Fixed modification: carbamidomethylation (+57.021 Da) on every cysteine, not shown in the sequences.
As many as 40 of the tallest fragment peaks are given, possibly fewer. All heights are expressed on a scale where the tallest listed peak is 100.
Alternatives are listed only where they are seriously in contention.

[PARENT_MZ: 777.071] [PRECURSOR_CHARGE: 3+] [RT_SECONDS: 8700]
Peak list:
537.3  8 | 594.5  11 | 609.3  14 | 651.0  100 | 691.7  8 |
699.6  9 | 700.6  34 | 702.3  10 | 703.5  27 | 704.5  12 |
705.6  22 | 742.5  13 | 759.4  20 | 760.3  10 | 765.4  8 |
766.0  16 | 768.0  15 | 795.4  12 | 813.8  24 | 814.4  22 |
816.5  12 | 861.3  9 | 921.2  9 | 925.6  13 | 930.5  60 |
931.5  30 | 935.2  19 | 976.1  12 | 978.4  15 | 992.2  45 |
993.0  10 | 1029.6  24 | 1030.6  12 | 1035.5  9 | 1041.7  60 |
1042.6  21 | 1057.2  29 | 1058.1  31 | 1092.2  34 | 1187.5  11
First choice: TPQDFLGENANLVNLDQLVTK
Conf.: very likely, 90%
Formula: C102H165N27O35
Bonds covered: 11 of 20
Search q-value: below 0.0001
Neutral mass: 2328.191 Da
Residues whose order the peaks leave open: T1-L6, E8-A10, D16-L18
Fragment assignments: 651.0 (b12^2), 1041.7 (b19^2), 930.5 (y8), 992.2 (b18^2), 700.6 (b13^2), 1092.2 (b20^2), 931.5 (y8 iso1), 703.5 (y6), 1029.6 (y9), 814.4 (y15^2 or b15^2), 759.4 (b7), 816.5 (y7), 704.5 (y6 iso1), 1030.6 (y9 iso1), 594.5 (b11^2), 1187.5 (b11), 760.3 (b7 iso1), 702.3 (b6), 537.3 (b10^2)

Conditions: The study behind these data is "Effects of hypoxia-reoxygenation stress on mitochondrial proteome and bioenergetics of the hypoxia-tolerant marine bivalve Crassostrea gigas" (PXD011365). Sample organism: Magallana gigas. Experimental condition: material: gill mitochondria; extract: phosphoprotein-enriched mitochondrial proteins. Digestion protease: trypsin. Spectra were acquired by CID fragmentation. Fragment m/z values are accurate only to about 0.5.